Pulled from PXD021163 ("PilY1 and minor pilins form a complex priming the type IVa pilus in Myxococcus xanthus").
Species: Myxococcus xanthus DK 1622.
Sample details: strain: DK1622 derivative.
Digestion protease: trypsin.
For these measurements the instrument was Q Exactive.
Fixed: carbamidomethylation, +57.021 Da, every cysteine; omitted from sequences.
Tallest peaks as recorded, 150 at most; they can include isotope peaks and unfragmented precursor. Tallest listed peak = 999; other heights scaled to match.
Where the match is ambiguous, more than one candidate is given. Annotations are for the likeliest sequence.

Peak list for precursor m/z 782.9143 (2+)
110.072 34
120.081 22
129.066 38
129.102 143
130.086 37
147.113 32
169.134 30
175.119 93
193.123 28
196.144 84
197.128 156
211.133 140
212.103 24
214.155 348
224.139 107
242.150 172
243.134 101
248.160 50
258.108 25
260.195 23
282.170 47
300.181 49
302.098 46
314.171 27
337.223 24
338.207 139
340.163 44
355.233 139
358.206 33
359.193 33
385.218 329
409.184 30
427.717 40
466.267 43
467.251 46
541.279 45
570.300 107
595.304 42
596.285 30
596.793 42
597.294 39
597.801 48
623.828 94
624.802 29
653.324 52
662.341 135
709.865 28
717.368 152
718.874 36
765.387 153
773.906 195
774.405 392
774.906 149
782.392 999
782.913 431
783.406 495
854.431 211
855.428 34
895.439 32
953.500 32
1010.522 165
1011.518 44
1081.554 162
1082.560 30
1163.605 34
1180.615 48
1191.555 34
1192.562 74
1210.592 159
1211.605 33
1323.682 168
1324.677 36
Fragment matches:
147.113 → y(1) +K
248.160 → y(2) +T
570.300 → y(5) +GHQ
717.368 → y(6) +F
854.431 → y(7) +H
427.717 → y(7) 2+
953.500 → y(8) +V
1010.522 → y(9) +G
1081.554 → y(10) +A
541.279 → y(10) 2+
1210.592 → y(11) +E
1323.682 → y(12) +L
662.341 → y(12) 2+
718.874 → y(13) 2+ +L
242.150 → b(2) +QL
355.233 → b(3) +L
595.304 → b(11) 2+
709.865 → b(13) 2+ +QT
129.102 → y(1)-H2O
130.086 → y(1)-NH3
358.206 → y(3)-H2O
359.193 → y(3)-NH3
596.793 → y(11)-H2O 2+
224.139 → b(2)-H2O
337.223 → b(3)-H2O
338.207 → b(3)-NH3
466.267 → b(4)-H2O
467.251 → b(4)-NH3
214.155 → a(2)
773.906 → p-H2O 2+
774.405 → p-NH3 2+
782.913 → p 2+
129.066 → internal-AG
243.134 → internal-LE
258.108 → internal-EAG
314.171 → internal-LEA
110.072 → imm H
120.081 → imm F
597.294 → y(11)-H2O 2+ isotope
597.801 → y(11)-H2O 2+ 2nd isotope
774.906 → p-NH3 2+ isotope
855.428 → y(7) isotope
1011.518 → y(9) isotope
1082.560 → y(10) isotope
1211.605 → y(11) isotope
1324.677 → y(12) isotope
Possible peptides: {"QLLEAGVHFGHQTK": 0.99}
Mods: none | Calculated monoisotopic mass: 1563.8158 Da | Bonds covered: 12 of 13 | Organism: Myxococcus xanthus | Measured neutral mass: 1563.814 Da | Order not fixed by the main ion series: G10-H11